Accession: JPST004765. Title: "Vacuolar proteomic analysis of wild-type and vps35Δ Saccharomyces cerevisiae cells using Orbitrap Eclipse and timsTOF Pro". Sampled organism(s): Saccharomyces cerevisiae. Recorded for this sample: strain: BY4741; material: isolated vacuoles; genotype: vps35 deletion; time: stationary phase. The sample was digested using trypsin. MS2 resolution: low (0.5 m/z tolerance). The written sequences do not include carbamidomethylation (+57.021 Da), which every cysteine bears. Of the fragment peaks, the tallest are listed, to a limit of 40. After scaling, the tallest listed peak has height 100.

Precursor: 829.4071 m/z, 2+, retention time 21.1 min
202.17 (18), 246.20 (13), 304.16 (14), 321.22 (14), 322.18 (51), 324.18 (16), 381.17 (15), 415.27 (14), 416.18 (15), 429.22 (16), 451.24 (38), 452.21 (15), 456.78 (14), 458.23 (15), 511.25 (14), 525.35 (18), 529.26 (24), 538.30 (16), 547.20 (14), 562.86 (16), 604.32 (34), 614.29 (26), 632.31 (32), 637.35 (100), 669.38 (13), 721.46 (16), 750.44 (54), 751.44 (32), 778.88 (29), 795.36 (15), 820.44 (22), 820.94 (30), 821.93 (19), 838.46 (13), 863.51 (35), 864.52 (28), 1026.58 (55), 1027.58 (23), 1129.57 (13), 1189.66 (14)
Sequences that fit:
- YASFYYLLNTTSSK - secure
PTMs: none
Elemental formula: C78H112N16O24
Precursor error: -2.3 ppm
Intensity explained: 59%
Backbone bonds with an ion: 7 of 13
Organism: Saccharomyces cerevisiae
Order not fixed by the main ion series: Y1-S3, N9-T11, S12-K14
Ions assigned: 304.16: b3-H2O or y3-NH3; 321.22: y3; 322.18: b3; 451.24: b4-H2O; 452.21: b4-H2O M+1; 604.32: a5; 614.29: b5-H2O; 632.31: b5; 637.35: y6; 750.44: y7; 751.44: y7 M+1; 795.36: b6; 820.44: precursor-H2O^2; 863.51: y8; 1026.58: y9; 1027.58: y9 M+1; 1189.66: y10